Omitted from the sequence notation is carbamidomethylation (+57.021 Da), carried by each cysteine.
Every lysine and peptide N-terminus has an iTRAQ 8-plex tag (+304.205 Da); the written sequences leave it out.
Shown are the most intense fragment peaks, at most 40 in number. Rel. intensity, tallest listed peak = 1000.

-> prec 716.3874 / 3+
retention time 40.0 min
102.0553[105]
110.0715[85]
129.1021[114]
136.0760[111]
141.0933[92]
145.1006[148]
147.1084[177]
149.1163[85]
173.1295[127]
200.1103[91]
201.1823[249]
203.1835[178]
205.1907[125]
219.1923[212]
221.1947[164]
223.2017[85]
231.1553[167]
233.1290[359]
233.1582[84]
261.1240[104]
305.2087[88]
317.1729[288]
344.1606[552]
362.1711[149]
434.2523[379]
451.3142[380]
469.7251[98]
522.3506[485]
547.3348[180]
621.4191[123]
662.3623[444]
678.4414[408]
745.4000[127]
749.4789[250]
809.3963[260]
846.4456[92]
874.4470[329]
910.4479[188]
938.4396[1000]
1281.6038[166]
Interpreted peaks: 451.3142 y1, 522.3506 y2, 621.4191 y3, 678.4414 y4, 749.4789 y5, 434.2523 b1, 547.3348 b2, 662.3623 b3, 809.3963 b4, 938.4396 b5, 745.4000 b4-CH4SO, 910.4479 a5, 233.1290 int(PY-CO), 261.1240 int(PY), 344.1606 int(PYT-H2O), 362.1711 int(PYT), 102.0553 imm. E, 136.0760 imm. Y, 305.2087 cleaved tag
Best candidate: ELDM[Oxidation]EPYTVAGVAK
Confidence: firm
Chemical formula: C81[13C]14H155N21[15N]2O30S
Monoisotopic mass: 2146.1441 Da
Matched intensity: 64%
Bonds covered: 10 of 13
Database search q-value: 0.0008
Organism: Capra hircus
Order taken from the database: P6-V9

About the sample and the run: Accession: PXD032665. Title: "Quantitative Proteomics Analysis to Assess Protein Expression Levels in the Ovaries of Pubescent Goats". Organism: Capra hircus. Sample details: strain: Anhui white goat; material: ovary; itraq mix: prepubertal and pubertal ovaries. Protein cleavage by trypsin. Data were collected on Q Exactive HF.